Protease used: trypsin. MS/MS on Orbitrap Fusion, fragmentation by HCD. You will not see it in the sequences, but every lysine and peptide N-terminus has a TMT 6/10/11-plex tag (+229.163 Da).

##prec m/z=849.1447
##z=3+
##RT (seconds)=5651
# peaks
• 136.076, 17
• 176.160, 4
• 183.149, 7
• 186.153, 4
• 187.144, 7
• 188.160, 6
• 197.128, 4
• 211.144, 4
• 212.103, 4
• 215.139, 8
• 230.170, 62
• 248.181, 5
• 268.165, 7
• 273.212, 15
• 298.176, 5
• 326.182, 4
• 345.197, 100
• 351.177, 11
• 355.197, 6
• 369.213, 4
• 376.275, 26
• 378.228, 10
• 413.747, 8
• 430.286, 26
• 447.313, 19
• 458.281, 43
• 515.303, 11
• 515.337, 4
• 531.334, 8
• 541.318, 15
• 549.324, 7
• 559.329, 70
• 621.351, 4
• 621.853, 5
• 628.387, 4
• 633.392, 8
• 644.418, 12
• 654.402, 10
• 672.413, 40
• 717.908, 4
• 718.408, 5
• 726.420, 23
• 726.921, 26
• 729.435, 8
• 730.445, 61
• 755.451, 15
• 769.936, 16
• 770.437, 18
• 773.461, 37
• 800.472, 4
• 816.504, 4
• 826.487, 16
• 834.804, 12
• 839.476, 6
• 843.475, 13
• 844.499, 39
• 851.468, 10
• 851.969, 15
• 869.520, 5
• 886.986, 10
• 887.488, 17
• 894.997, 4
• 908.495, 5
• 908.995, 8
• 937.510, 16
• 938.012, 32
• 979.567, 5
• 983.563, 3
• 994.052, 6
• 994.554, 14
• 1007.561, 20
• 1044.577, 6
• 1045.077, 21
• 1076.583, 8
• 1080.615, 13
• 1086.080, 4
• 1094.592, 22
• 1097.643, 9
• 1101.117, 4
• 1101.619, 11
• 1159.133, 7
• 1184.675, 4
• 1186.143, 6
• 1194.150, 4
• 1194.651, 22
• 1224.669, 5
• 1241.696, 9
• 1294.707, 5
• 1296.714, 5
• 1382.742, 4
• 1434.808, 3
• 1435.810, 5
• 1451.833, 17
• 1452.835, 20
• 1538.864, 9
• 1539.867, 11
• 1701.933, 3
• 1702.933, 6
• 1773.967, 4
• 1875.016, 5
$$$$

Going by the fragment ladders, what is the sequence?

Taking the precursor at m/z 849.1447 with its charge of 3+, we get a neutral mass of 2544.412 Da.

The y ladder begins at 19.018 (water plus a proton) and is read from the C-terminus:
y1 376.275: +357.257 = K(+229.16)
y2 447.313: +71.038 = A
y3 633.392: +186.079 = W
y4 730.445: +97.053 = P
y 1097.643: +367.198 = an unresolved gap
y 1184.675: +87.032 = S
y 1241.696: +57.021 = G
y 1451.833: +210.137 = a mass that would fit L/I + P
y 1538.864: +87.031 = S
y 1701.933: +163.069 = Y
Mass difference, last y ion to MH+: 843.49 = an unresolved gap

Reading the b ions from the N-terminus, with a proton (1.007) as the start:
b1 345.197: +344.190 = D with the terminal +229.16
b2 458.281: +113.084 = L/I
b3 559.329: +101.048 = T
b4 672.413: +113.084 = L/I
b5 773.461: +101.048 = T
b6 844.499: +71.038 = A
b7 1007.561: +163.062 = Y
b8 1094.592: +87.031 = S

What the steps support is DLTLTAYS[210.137]GS[367.198]PWAK; they leave the rest open. L is written for L/I.

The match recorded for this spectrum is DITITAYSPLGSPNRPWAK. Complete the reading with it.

- PL: calculated 210.137, observed 210.137
- PNR: calculated 367.197, observed 367.198
Its calculated mass is 2544.411 Da, and the precursor gives 2544.412.

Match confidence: 99%
Labelled peaks:
  136.08 imm. Y
  183.15 internal PL-CO
  187.14 internal IT-CO
  197.13 internal IT-H2O
  211.14 internal PL
  212.10 internal PN
  215.14 internal IT
  230.17 whole tag
  268.17 internal PLG
  298.18 internal SPL
  345.20 b1
  355.20 internal SPLG
  376.28 y1
  430.29 a2
  447.31 y2
  458.28 b2
  531.33 a3
  541.32 b3-H2O
  549.32 y7++
  559.33 b3
  621.35 y9++
  621.85 y9++ 13C
  633.39 y3
  644.42 a4
  654.40 b4-H2O
  672.41 b4
  717.91 y11-NH3++
  718.41 y11-NH3++ 13C
  726.42 y11++
  726.92 y11++ 13C
  730.45 y4
  755.45 b5-H2O
  769.94 y12++
  770.44 y12++ 13C
  773.46 b5
  816.50 a6
  826.49 b6-H2O
  843.48 p-NH3+++
  844.50 b6
  851.47 y13++
  851.97 y13++ 13C
  869.52 y5-NH3
  886.99 y14++
  887.49 y14++ 13C
  908.50 b15++
  909.00 b15++ 13C
  937.51 y15++
  938.01 y15++ 13C
  979.57 a7
  983.56 y6-NH3
  994.05 y16++
  994.55 y16++ 13C
  1007.56 b7
  1044.58 y17++
  1076.58 b8-H2O
  1080.62 y7-NH3
  1094.59 b8
  1097.64 y7
  1101.12 y18++
  1184.68 y8
  1224.67 y9-NH3
  1241.70 y9
  1434.81 y11-NH3
  1435.81 y11-NH3 13C
  1451.83 y11
  1452.84 y11 13C
  1538.86 y12
  1539.87 y12 13C
  1701.93 y13
  1702.93 y13 13C